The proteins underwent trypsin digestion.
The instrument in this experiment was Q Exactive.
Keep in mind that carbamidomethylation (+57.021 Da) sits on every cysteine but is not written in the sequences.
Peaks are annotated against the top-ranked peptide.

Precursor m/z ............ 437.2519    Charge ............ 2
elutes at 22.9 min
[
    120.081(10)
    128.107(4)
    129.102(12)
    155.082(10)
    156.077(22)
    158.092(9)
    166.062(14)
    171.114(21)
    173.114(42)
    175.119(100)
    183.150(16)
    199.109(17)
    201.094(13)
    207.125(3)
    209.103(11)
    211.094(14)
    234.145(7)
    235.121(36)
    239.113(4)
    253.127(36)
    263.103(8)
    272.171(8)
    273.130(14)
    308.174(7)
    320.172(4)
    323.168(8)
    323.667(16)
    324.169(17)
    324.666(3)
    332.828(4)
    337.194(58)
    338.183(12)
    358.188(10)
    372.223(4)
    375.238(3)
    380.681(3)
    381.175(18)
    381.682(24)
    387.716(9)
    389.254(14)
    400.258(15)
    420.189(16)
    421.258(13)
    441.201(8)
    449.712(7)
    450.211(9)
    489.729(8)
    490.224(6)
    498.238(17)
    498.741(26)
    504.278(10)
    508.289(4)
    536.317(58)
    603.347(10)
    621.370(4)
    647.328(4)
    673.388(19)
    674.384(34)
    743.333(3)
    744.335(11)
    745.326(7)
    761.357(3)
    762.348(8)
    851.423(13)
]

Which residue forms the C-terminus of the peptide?
Arginine (R).

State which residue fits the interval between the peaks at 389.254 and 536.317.
A residue mass of 147.068, that of phenylalanine (F), matches the observed gap of 147.063.

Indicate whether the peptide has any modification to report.
None.

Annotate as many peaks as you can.
175.12 [y1 +R], 389.25 [y3 +LT], 536.32 [y4 +F], 673.39 [y5 +H], 337.19 [y5++], 387.72 [y6++ +T], 338.18 [b3 +VTH], 158.09 [y1-NH3], 372.22 [y3-NH3], 320.17 [b3-H2O], 120.08 [F immonium]

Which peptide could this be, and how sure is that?
1. VTHFLTR [0.98]
Likely co-fragmented peptide: AEAVELSR [z=2] - 375.24 [y3], 504.28 [y4], 603.35 [y5], 674.38 [y6]